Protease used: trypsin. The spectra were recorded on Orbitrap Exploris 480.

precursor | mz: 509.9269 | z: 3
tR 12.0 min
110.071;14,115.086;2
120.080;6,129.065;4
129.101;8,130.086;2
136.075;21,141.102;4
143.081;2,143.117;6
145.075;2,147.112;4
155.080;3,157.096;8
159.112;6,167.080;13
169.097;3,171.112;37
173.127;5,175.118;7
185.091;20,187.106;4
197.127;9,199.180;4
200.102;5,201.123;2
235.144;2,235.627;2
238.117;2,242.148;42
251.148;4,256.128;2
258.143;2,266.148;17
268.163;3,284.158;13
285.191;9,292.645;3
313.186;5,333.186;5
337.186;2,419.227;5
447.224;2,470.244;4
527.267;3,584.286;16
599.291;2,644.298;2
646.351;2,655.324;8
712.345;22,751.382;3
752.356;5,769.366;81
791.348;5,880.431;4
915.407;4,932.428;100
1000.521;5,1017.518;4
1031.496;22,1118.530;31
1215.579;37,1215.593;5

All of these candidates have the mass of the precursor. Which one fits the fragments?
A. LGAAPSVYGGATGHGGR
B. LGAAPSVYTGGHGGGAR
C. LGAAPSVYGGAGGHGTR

C; LGAAPSVYGGAGGHGTR. A count of matched b and y ions gives 13 for A, 9 for B and 16 for C.

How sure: confident
Peak labels: 175.118 y1 | 333.186 y3 | 470.244 y4 | 235.627 y4 2+ | 527.267 y5 | 584.286 y6 | 292.645 y6 2+ | 655.324 y7 | 712.345 y8 | 769.366 y9 | 932.428 y10 | 1031.496 y11 | 1118.530 y12 | 1215.579 y13 | 171.112 b2 | 242.148 b3 | 313.186 b4 | 915.407 y10-NH3 | 599.291 y13-H2O 2+ | 143.117 a2 | 285.191 a4 | 115.086 int. AA-CO | 129.065 int. GA | 141.102 int. AP-CO | 143.081 int. AA | 157.096 int. PS-CO | 159.112 int. SV-CO | 167.080 int. PS-H2O | 169.097 int. AP | 185.091 int. PS | 187.106 int. SV | 200.102 int. GAA | 238.117 int. APS-H2O | 256.128 int. APS | 266.148 int. PSV-H2O | 284.158 int. PSV | 447.224 int. PSVY | 110.071 imm(H) | 136.075 imm(Y)